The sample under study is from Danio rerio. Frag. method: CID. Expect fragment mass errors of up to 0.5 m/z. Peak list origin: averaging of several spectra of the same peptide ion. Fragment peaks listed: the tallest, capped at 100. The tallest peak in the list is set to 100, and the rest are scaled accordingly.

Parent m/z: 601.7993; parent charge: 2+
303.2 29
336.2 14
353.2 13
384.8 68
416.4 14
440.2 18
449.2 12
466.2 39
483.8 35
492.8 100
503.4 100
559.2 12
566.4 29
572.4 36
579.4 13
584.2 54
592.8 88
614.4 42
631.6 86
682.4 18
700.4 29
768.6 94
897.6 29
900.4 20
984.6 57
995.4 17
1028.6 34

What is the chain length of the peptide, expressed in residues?
Residues: 10.

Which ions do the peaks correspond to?
303.2 -> y2, 416.4 -> y3, 503.4 -> y4, 631.6 -> y5, 768.6 -> y6, 384.8 -> y6^2, 897.6 -> y7, 449.2 -> y7^2, 984.6 -> y8, 492.8 -> y8^2, 566.4 -> y9^2, 572.4 -> b5, 700.4 -> b6, 900.4 -> b8, 1028.6 -> b9, 682.4 -> b6-18, 592.8 -> parent-18^2

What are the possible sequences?
1) AFSEHQSIQR (confidence 99%)